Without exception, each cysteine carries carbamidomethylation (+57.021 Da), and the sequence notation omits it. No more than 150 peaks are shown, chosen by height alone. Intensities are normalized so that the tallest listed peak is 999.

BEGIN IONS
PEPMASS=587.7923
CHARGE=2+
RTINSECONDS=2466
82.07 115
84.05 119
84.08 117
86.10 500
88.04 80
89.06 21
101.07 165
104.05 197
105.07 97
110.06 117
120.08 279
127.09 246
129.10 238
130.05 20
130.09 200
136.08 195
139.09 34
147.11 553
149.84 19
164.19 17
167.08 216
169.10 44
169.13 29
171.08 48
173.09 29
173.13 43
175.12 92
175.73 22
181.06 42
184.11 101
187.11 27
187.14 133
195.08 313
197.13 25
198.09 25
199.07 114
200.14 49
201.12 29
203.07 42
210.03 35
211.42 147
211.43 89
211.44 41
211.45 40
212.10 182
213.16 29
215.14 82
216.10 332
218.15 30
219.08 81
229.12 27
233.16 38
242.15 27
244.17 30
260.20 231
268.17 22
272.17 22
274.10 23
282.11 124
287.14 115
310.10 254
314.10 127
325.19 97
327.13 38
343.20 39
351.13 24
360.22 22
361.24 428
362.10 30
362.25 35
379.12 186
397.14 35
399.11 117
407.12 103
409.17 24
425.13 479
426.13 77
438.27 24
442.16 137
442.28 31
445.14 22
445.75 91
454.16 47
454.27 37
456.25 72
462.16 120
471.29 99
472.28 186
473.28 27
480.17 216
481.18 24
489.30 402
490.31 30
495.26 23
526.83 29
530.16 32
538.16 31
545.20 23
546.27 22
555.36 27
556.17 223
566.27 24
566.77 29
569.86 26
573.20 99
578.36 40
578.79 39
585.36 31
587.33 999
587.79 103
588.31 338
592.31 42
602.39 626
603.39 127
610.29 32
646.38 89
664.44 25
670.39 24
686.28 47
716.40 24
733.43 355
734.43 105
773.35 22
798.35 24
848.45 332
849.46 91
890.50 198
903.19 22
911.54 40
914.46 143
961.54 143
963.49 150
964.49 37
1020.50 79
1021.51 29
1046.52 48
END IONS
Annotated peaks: y1 +K = 147.11; y2 +L = 260.20; y3 +T = 361.24; y4 +Q = 489.30; y5 +L = 602.39; y6 +M = 733.43; y7 +D = 848.45; y8 +D = 963.49; y9 +G = 1020.50; b2 +[Delta:H(2)C(2)]-QG = 212.10; b3 +D = 327.13; b4 +D = 442.16; b5 +M = 573.20; b6 +L = 686.28; y1-H2O = 129.10; y1-NH3 = 130.09; y4-H2O = 471.29; y4-NH3 = 472.28; y5-NH3 = 585.36; y6-NH3 = 716.40; b2-NH3 = 195.08; b3-NH3 = 310.10; b4-NH3 = 425.13; b5-NH3 = 556.17; a1 = 127.09; a2 = 184.11; a5 = 545.20; p-H2O++ = 578.79; p++ = 587.79; internal TL-CO = 187.14; internal TL-H2O = 197.13; internal TL = 215.14; internal LQ = 242.15; internal LQT-H2O = 325.19; internal LQT = 343.20; internal DDM = 362.10; imm. Q-NH3 = 84.05; imm. K-NH3 = 84.08; imm. L/I = 86.10; imm. D = 88.04; imm. Q = 101.07; imm. M = 104.05; y3 isotope = 362.25; b4-NH3 isotope = 426.13; y4-NH3 isotope = 473.28; y4 isotope = 490.31; y5 isotope = 603.39; y6 isotope = 734.43; y7 isotope = 849.46; y8 isotope = 964.49; y9 isotope = 1021.51
Possible peptides:
* [Delta:H(2)C(2)]-QGDDMLQTLK [favoured, 80%]
* other [outside chance, 20%]
Observed mass: 1173.570 Da

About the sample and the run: Species: Synechocystis sp. PCC 6803 substr. GT-I. Experimental condition: strain: PCC 6803 substrain GT-I; material: cells; medium: BG-11; setting: turbidostat photobioreactor, artificial day-night light regime, 7% CO2. Digestion was done with trypsin. The instrument in this experiment was Q Exactive HF; ions were fragmented by HCD.